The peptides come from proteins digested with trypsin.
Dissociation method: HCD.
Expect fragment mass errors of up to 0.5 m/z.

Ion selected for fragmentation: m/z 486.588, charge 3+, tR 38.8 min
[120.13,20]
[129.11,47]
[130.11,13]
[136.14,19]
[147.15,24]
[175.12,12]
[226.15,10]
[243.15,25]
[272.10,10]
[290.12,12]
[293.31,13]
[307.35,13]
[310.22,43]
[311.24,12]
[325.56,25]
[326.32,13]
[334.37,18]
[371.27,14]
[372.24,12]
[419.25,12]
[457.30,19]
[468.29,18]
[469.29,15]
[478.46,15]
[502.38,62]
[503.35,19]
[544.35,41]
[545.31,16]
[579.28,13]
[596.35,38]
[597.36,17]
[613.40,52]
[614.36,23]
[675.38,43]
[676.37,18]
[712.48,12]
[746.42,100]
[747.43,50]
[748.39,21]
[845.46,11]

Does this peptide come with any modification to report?
No modification to report.

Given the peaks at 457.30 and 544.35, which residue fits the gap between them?
Observed 87.05, residue mass 87.03, matched to serine (S).

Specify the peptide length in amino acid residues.
Residues: 12.

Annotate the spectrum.
- 120.13: Imm-F
- 129.11: y1-H2O
- 136.14: Imm-Y
- 147.15: y1
- 243.15: b4(2+)
- 307.35: b5(2+)
- 310.22: y2
- 371.27: b3
- 457.30: y3
- 468.29: b4-NH3
- 478.46: y8-H2O(2+)
- 544.35: y4
- 545.31: y4 13C
- 596.35: b5-NH3
- 597.36: b5-NH3 13C
- 613.40: b5
- 614.36: b5 13C
- 675.38: y5
- 676.37: y5 13C
- 712.48: b6
- 746.42: y6
- 747.43: y6 13C
- 845.46: y7

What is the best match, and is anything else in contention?
KIENQVAMSFYK - almost certain

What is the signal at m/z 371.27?
The peak at m/z 371.27 comes from b3, that is, the first 3 residues (KIE), charge 1+.

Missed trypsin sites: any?
Cleavage did not occur after K1; the total is 1.

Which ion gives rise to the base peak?
The identity of the m/z 746.42 peak is y6: the last 6 residues (AMSFYK), charge 1+.